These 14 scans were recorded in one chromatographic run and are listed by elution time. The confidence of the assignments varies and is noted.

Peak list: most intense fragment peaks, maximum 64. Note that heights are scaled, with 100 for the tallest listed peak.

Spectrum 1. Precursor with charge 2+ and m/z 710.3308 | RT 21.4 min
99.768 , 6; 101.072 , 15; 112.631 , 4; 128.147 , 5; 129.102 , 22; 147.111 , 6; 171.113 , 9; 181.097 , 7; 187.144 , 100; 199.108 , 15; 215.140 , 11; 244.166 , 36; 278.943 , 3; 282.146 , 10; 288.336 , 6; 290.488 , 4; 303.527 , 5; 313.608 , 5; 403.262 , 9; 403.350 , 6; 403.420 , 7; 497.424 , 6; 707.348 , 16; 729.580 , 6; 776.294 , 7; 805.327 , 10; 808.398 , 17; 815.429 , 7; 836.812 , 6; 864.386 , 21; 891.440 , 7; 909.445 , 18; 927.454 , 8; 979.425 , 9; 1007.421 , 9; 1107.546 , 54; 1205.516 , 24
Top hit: TLPTTTHEQS[+79.9663]PK
Conf.: probable
Molecular formula: C57H95N16O24P; Backbone bonds with an ion: 5 of 11; From protein: peptidylprolyl isomerase (A0A3Q0KHB7); Residues: 512-523
Ions assigned: 187.144 a2, 1107.546 y10-H3PO4, 244.166 y2, 1205.516 y10, 129.102 y1-H2O, 909.445 y8-H3PO4, 808.398 y7-H3PO4, 707.348 y6-H3PO4, 101.072 imm(Q), 199.108 int(PT), 215.140 b2, 805.327 y6, 171.113 int(PT-CO), 1007.421 y8, 181.097 int(PT-H2O), 147.111 y1

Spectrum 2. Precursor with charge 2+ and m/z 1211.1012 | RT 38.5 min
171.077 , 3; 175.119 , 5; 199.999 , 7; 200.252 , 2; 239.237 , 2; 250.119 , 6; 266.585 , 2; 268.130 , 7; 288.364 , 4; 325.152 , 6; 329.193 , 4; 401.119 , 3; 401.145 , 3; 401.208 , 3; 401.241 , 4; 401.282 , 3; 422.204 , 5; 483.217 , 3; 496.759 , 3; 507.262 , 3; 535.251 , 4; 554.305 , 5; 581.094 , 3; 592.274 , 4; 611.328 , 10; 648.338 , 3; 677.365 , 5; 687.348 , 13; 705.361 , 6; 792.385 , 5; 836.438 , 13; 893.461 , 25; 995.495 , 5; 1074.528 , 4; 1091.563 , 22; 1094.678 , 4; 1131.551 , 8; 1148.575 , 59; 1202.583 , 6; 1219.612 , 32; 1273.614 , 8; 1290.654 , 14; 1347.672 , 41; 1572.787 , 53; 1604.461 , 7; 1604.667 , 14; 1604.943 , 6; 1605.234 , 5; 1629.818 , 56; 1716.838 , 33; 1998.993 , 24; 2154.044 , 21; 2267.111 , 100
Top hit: GPP[+15.9949]GPP[+15.9949]GLSGPQGAAGPTGPQGPQGPR
Conf.: likely
Ions assigned: 2267.111 y25, 1148.575 y12, 1629.818 y18, 1572.787 y17, 1347.672 y15, 1716.838 y19, 1219.612 y13, 893.461 y9, 1091.563 y11, 2154.044 y24, 1290.654 y14, 836.438 y8, 687.348 b8-H2O, 611.328 y6, 1273.614 b15, 1131.551 b13, 268.130 b3, 325.152 b4, 705.361 b8, 250.119 b3-H2O, 1202.583 b14, 792.385 b9, 422.204 b5, 554.305 y5, 677.365 a8, 175.119 y1, 535.251 b6, 1074.528 b12, 329.193 y3, 592.274 b7, 171.077 int(P[+15.9949]G)

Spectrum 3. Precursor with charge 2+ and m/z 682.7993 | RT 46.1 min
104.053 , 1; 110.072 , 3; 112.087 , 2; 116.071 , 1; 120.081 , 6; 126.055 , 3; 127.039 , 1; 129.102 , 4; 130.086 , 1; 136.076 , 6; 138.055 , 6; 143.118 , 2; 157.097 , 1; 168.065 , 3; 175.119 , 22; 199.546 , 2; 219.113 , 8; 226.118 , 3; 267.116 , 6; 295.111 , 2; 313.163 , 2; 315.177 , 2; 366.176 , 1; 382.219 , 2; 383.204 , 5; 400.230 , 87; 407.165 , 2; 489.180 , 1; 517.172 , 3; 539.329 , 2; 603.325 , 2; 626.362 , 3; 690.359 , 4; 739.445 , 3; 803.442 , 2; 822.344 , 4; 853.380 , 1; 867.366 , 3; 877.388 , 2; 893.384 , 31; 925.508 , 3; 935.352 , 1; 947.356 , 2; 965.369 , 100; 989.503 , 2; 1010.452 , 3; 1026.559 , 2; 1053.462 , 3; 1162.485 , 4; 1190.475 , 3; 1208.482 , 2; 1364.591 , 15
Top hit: unassigned

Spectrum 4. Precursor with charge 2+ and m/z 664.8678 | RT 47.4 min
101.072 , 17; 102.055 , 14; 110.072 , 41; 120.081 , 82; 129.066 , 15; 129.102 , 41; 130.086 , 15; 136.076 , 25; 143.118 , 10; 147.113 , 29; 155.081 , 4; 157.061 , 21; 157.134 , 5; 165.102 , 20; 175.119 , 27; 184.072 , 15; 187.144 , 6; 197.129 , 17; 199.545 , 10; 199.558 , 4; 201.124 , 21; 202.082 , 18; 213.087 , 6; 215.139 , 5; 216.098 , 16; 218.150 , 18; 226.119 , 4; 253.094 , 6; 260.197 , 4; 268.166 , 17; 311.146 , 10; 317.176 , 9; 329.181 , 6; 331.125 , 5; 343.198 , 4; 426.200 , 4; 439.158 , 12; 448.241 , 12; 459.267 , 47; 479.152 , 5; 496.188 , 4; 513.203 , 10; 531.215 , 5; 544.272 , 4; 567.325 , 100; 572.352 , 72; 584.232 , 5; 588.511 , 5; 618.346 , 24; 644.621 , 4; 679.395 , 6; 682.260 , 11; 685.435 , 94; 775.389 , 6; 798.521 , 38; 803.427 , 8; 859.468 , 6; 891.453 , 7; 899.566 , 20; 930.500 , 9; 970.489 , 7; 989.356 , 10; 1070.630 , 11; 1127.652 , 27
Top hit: [+57.0215]-GSGGNTLIIGNLR
Conf.: likely
Ions assigned: 685.435 y6, 572.352 y5, 459.267 y4, 798.521 y7, 175.119 y1, 1127.652 y11, 899.566 y8, 202.082 b2, 184.072 b2-H2O, 1070.630 y10, 513.203 b6-H2O, 329.181 int(NTL), 531.215 b6

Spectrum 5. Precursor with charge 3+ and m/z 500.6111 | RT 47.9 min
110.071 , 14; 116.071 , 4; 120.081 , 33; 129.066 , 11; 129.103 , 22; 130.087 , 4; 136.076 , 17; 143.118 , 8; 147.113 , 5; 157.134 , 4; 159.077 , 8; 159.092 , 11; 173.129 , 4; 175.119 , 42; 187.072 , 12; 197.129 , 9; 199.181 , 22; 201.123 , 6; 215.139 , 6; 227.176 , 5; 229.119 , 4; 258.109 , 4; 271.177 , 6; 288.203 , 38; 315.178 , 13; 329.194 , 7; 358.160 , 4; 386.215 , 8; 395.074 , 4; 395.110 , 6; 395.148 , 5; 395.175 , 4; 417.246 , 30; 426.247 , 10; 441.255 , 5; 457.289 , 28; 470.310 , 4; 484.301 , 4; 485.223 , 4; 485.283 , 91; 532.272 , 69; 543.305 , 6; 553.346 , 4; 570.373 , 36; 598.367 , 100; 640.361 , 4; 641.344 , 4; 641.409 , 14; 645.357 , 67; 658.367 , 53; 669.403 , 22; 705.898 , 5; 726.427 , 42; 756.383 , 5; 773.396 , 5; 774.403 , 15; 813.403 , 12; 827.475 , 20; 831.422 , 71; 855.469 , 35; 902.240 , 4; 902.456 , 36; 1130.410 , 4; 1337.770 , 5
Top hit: [+57.0215]-RATVLAGELDELR
Conf.: likely
Ions assigned: 598.367 b5, 485.283 b4, 831.422 y7, 532.272 y4, 645.357 y5, 175.119 y1, 726.427 b7, 288.203 y2, 902.456 y8, 570.373 a5, 855.469 b8, 417.246 y3, 457.289 a4, 669.403 b6, 827.475 a8, 774.403 y6, 641.409 a6, 187.072 int(GE), 813.403 y7-H2O, 129.066 int(AG), 159.077 int(GE-CO), 386.215 b3, 201.123 int(TV), 271.177 y2-NH3, 756.383 y6-H2O, 358.160 int(ELD), 229.119 int(LD), 173.129 int(TV-CO), 258.109 int(AGE)

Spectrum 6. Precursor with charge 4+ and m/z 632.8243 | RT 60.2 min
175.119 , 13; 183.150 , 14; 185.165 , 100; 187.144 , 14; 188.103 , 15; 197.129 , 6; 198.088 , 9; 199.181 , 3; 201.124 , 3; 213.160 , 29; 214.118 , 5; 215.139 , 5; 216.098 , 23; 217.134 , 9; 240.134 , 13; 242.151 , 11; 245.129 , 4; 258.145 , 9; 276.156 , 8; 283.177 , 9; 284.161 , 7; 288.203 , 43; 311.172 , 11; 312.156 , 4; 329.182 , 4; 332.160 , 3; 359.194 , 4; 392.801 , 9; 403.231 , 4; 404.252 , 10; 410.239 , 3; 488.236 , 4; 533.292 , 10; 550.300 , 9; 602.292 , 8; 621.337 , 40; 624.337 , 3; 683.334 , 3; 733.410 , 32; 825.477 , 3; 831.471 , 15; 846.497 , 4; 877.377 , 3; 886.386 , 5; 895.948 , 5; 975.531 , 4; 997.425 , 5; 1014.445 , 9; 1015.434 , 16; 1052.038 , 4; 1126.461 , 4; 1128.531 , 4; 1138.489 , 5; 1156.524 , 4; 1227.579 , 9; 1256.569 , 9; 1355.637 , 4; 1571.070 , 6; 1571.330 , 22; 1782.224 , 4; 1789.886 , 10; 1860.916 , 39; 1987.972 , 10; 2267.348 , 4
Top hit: YSRPDSGNFNKVPFSPIAFDLR selected as M+1
Conf.: probable
Molecular formula: C116H171N31O33; Backbone bonds with an ion: 10 of 21; From protein: B41 domain-containing protein (A0A3Q0KHF0); Residues: 262-283
Ions assigned: 288.203 y2, 621.337 y5, 831.471 y7, 175.119 y1, 311.172 y5 2+, 533.292 y9 2+, 550.300 y4, 1138.489 b10, 488.236 b13 3+, 1052.038 y19-H2O 2+, 403.231 y3, 683.334 b12 2+, 332.160 int(PFS), 877.377 b8

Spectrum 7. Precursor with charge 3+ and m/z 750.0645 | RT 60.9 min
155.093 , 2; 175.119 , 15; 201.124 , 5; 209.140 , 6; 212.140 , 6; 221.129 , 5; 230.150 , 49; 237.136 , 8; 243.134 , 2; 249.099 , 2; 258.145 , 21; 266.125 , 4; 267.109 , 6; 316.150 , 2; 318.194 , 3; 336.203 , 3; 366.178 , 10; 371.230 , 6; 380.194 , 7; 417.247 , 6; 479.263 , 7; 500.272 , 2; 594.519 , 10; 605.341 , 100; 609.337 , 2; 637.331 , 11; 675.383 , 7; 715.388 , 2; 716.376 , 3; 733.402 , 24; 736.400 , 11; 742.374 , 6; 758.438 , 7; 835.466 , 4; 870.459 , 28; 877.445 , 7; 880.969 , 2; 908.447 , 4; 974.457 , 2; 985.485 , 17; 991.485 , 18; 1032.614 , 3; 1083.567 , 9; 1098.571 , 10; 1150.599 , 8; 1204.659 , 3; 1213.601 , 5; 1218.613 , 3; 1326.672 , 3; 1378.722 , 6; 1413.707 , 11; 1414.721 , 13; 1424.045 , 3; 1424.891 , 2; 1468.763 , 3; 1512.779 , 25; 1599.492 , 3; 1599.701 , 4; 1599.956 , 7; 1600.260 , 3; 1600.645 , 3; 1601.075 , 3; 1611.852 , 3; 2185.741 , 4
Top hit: [+57.0215]-SLLEHVVSLDIDHQPAYVR
Conf.: likely
Ions assigned: 605.341 y5, 230.150 a2, 870.459 y7, 1512.779 y13, 733.402 y6, 258.145 b2, 985.485 y8, 175.119 y1, 1414.721 y12 isotope, 736.400 b6, 1413.707 y12, 637.331 b5, 366.178 int(EHV), 1098.571 y9, 237.136 int(HV), 380.194 int(LEH), 479.263 int(LEHV), 209.140 int(HV-CO), 1378.722 b12, 267.109 int(EH), 371.230 b3, 1213.601 y10, 201.124 int(SL), 266.125 int(HQ), 835.466 b7, 1611.852 y14, 1326.672 y11, 716.376 y6-NH3, 336.203 int(HVV), 500.272 b4, 609.337 a5, 249.099 int(EH-H2O), 316.150 int(SLD), 243.134 int(LE)

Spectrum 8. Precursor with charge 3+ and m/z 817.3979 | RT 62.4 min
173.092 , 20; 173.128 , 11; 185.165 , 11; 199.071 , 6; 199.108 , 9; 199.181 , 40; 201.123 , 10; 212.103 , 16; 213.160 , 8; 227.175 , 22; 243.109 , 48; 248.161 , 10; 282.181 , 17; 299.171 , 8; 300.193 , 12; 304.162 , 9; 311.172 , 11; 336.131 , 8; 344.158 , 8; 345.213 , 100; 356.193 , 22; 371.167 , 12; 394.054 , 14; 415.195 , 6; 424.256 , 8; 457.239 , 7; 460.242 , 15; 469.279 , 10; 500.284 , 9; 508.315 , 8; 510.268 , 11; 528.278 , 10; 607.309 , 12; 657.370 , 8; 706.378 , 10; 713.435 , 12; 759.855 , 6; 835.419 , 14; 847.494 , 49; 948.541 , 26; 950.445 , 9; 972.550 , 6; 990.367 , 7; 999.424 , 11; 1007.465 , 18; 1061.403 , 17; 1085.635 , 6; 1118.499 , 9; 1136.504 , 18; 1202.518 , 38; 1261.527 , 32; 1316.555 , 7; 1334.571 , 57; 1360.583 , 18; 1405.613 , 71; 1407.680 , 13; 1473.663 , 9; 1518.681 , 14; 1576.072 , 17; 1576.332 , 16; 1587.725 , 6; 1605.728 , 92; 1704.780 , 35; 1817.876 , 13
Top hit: none found

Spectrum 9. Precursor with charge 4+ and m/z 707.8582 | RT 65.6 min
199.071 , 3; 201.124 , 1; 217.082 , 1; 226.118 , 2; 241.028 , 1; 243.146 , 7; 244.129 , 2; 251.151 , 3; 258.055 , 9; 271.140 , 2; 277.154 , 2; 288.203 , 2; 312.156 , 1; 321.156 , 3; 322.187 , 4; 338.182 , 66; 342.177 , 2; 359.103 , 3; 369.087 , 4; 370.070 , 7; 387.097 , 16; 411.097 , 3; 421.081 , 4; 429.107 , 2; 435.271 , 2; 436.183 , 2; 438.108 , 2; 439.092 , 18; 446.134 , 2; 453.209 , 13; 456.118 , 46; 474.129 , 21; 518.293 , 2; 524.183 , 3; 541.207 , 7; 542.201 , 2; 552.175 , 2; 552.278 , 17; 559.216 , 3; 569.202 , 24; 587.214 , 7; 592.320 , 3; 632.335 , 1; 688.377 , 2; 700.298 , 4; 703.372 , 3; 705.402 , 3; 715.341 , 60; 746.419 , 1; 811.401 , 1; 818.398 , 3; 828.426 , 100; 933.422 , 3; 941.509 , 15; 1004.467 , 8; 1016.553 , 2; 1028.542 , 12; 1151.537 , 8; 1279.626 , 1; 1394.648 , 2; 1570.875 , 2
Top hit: [+57.0215]-NVAIHLPVDFVTADKFADDANTEIR
Conf.: unlikely
Ions assigned: 1004.467 y9, 1151.537 y10, 243.146 a2, 703.372 y6, 592.320 b5, 818.398 y7, 933.422 y8, 705.402 b6, 1016.553 b9, 271.140 b2, 688.377 b6-NH3, 342.177 b3, 1394.648 y12, 288.203 y2, 518.293 y4, 632.335 y5, 1279.626 y11

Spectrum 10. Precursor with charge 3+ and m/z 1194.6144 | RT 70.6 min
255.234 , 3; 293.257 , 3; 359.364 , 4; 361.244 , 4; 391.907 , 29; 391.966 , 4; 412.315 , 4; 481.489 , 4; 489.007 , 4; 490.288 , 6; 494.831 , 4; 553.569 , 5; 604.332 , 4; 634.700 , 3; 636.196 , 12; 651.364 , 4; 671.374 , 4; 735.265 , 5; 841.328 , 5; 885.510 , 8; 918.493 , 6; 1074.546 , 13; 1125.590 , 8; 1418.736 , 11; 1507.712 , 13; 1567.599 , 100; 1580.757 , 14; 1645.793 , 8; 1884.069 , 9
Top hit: LSNLKDTLNSGGQLLTSEQYETLNNELNETLK selected as M+2
Conf.: possible
Ions assigned: 1074.546 y9, 1125.590 b11-H2O, 885.510 b8, 490.288 y4, 361.244 y3, 671.374 b6, 604.332 y5

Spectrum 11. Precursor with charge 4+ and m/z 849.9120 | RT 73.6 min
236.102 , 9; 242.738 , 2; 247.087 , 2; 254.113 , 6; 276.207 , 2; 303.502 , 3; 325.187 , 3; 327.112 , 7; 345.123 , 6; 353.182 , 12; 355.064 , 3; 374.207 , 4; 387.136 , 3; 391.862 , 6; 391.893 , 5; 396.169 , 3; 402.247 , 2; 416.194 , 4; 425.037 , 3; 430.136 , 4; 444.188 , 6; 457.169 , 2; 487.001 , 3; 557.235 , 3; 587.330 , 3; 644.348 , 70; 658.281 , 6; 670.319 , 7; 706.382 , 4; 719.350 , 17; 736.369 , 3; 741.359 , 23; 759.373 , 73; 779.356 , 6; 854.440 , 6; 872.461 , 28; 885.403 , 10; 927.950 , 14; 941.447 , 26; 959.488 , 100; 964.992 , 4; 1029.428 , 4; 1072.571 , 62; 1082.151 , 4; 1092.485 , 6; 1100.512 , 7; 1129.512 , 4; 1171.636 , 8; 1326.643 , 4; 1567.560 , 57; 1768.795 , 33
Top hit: M[+15.9949]GAE[-18.0106]AVLALMDADRDPNLPSC[+57.0215]VISLDGNQAVR
Conf.: probable
Molecular formula: C141H234N42O49S3; Backbone bonds with an ion: 16 of 31
Ions assigned: 959.488 y9, 759.373 y7, 644.348 y6, 1072.571 y10, 1768.795 b17, 872.461 y8, 941.447 b18 2+, 741.359 b8, 353.182 int(AE[-18.0106]AV), 236.102 int(AE[-18.0106]A-H2O), 1171.636 y11, 1100.512 b11, 670.319 b7, 327.112 int(PSC[+57.0215]-H2O), 779.356 b15 2+, 444.188 int(PSC[+57.0215]V), 254.113 int(AE[-18.0106]A), 854.440 b9, 345.123 int(PSC[+57.0215]), 557.235 b6, 587.330 y5, 387.136 b4, 325.187 int(PNL)

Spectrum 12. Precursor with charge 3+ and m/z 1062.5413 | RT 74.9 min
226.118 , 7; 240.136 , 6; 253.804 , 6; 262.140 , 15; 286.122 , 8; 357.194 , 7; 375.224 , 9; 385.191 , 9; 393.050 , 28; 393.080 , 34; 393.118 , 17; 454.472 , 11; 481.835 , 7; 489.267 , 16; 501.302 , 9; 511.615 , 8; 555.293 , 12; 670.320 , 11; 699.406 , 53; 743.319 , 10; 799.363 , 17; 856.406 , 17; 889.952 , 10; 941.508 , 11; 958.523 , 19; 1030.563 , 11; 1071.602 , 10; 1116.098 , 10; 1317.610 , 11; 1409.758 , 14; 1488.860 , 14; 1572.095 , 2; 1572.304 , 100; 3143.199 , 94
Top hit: VTIPAAEASSEIPPFNVDEYINQPINIDK selected as M+1
Conf.: possible
Ions assigned: 699.406 y6, 489.267 y4, 262.140 y2, 941.508 y8, 375.224 y3

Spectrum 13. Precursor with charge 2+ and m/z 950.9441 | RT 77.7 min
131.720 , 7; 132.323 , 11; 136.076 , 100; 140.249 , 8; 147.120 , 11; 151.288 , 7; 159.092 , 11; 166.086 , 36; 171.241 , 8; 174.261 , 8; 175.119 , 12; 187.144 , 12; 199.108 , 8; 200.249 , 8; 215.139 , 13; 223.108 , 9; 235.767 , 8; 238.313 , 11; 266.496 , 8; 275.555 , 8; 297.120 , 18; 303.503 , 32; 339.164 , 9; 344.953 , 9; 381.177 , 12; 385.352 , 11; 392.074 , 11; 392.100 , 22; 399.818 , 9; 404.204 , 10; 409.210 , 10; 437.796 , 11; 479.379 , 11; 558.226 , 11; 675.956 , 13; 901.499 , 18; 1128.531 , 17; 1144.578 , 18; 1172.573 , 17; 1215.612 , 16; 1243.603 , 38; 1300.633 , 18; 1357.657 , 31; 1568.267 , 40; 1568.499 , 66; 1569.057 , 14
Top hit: TYFNRFETLAGGYASGF
Conf.: probable
Molecular formula: C89H121N21O26; Backbone bonds with an ion: 7 of 16; From protein: Putative gelsolin (G4VIJ1); Residues: 140-156
Ions assigned: 136.076 imm(Y), 1243.603 b10, 166.086 y1, 1357.657 b12, 1300.633 b11, 1144.578 a9, 1172.573 b9, 1215.612 a10, 381.177 y4, 223.108 y2

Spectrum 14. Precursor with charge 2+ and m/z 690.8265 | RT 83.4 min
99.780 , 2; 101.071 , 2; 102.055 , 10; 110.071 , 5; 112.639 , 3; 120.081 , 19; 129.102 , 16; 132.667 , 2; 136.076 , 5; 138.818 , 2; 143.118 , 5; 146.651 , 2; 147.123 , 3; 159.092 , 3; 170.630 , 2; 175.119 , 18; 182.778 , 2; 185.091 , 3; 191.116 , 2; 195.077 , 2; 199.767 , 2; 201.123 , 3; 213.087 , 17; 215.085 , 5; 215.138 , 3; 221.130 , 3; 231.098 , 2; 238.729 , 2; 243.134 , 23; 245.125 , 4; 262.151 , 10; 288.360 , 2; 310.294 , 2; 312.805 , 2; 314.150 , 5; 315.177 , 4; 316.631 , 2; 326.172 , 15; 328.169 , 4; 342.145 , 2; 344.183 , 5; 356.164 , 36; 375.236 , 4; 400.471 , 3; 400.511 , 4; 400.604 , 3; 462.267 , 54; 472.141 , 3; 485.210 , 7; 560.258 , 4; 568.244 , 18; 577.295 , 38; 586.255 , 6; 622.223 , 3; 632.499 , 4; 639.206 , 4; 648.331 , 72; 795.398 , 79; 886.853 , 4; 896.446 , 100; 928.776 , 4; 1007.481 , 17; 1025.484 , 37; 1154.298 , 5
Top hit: C[+39.9949]VLETFADSLSR
Conf.: likely
Ions assigned: 896.446 y8, 795.398 y7, 648.331 y6, 462.267 y4, 577.295 y5, 1025.484 y9, 356.164 b3, 243.134 int(LE), 120.081 imm(F), 568.244 b5-H2O, 175.119 y1, 1007.481 y9-H2O, 213.087 int(ET-H2O), 326.172 int(LET-H2O), 262.151 y2, 102.055 imm(E), 485.210 b4, 586.255 b5, 215.085 a2, 344.183 int(LET), 328.169 a3, 245.125 y2-NH3, 375.236 y3, 215.138 int(LE-CO), 201.123 int(SL), 231.098 int(ET)

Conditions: The sample was obtained from Schistosoma mansoni. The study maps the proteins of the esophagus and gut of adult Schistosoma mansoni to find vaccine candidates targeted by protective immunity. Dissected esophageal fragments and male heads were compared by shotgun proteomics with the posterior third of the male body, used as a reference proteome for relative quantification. Experimental condition: material: esophageal fragment; time: adult, 45 days after mouse infection. The peptides result from digestion with trypsin.